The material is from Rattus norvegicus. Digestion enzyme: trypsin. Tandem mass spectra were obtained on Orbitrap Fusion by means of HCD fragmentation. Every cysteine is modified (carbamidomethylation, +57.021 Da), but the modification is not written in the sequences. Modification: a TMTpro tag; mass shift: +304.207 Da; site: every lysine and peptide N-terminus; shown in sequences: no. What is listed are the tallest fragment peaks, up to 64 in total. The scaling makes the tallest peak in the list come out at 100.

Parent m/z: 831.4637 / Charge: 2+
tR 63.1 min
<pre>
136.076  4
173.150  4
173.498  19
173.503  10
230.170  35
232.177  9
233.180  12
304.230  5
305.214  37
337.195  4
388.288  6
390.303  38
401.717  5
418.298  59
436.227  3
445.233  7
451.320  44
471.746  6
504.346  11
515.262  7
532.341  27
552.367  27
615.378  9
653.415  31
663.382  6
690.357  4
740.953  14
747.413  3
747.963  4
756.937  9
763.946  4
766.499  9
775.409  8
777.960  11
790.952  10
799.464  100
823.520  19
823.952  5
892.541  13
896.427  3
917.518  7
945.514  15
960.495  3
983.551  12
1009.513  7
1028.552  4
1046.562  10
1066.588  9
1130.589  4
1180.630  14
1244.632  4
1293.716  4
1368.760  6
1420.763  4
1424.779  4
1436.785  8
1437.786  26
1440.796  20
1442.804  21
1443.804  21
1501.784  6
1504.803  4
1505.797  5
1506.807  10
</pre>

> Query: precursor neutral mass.
Computed: 1660.913 Da. Method: (m/z − 1.00728) × 2.

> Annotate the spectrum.
y1+ +K 451.320 | y2+ +T 552.367 | y3+ +T 653.415 | y4+ +L 766.499 | y5+ +G 823.520 | y6+ +C 983.551 | y7+ +M(ox) 1130.589 | y8+ +N 1244.632 | b1+ +I 418.298 | b2+ +N 532.341 | b5+ +M(ox)CG 896.427 | b6+ +L 1009.513 | y7-CH4SO+ 1066.588 | y8-CH4SO+ 1180.630 | b3-CH4SO+ 615.378 | b4-CH4SO+ 775.409 | b6-CH4SO+ 945.514 | b7-CH4SO+ 1046.562 | a1+ 390.303 | a2+ 504.346 | precursor-CH4SO++ 799.464 | cleaved tag 305.214

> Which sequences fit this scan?
1. INM(ox)CGLTTK (prob. 0.99)

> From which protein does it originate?
Aspartate aminotransferase, cytoplasmic (Got1, P13221), residues 388 to 396.

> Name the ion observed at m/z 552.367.
Ion: y2+. m/z: 552.367. Corresponds to the last 2 residues (TK), charge 1+.

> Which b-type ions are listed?
b1, b2, b5 and b6.

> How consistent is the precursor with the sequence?
The m/z calculates to 831.4641, so the error is -0.5 ppm.